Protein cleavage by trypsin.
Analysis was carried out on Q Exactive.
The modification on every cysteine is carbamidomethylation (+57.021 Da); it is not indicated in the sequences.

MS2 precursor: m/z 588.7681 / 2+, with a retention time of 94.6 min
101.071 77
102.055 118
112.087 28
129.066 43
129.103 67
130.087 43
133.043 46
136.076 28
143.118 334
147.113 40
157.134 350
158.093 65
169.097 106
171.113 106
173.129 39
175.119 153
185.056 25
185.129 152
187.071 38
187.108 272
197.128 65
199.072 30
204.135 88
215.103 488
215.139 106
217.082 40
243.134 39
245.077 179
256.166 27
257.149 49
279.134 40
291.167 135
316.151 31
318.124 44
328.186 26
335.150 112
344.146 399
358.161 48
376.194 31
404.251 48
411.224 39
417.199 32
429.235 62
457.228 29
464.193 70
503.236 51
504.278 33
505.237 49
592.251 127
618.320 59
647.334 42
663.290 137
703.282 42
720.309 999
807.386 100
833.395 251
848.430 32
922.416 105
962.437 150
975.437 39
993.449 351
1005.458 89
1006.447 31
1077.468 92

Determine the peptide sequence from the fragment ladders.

The neutral mass is 1175.522 Da for the 2+ precursor at m/z 588.7681.

Reading from the C-terminal end, the y series starts at water plus a proton (19.018):
y1 175.119: +156.101 = R
y2 335.150: +160.031 = C(+57.02)
y3 464.193: +129.043 = E
y4 592.251: +128.058 = Q
y5 663.290: +71.039 = A
y6 720.309: +57.019 = G
y7 833.395: +113.086 = L/I
y8 962.437: +129.042 = E
y9 1077.468: +115.031 = D
Beyond the last y ion, up to the whole peptide (MH+): 99.06 = V

b-ion series, N-terminus onward, starting at 1.007 (a proton):
b2 215.103: +214.096 = maybe D + V; order not shown
b3 344.146: +129.043 = E
b4 457.228: +113.082 = L/I

Peptide match VDEIGAQECR; calc. mass 1175.524 Da. The steps do not tell L from I, so the letters chosen there are not shown by the ladders.

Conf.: 0.99
Ion assignments:
175.119	y1
335.150	y2
464.193	y3
592.251	y4
663.290	y5
720.309	y6
833.395	y7
417.199	y7^2
962.437	y8
1077.468	y9
215.103	b2
344.146	b3
457.228	b4
158.093	y1-NH3
318.124	y2-NH3
703.282	y6-NH3
187.108	a2
316.151	a3
429.235	a4
129.066	int GA
143.118	int IG-CO
171.113	int IG
215.139	int EI-CO
217.082	int DE-CO
243.134	int EI
245.077	int DE
358.161	int DEI
101.071	imm. Q
102.055	imm. E
112.087	imm. R-NH3
133.043	imm. C(cam)
Likely co-fragmented peptide: AIADSSEEVTR (2+, m/z 589.29): b2 185.129, b3 256.166, y4 504.278, y7 807.386, y8 922.416, y9 993.449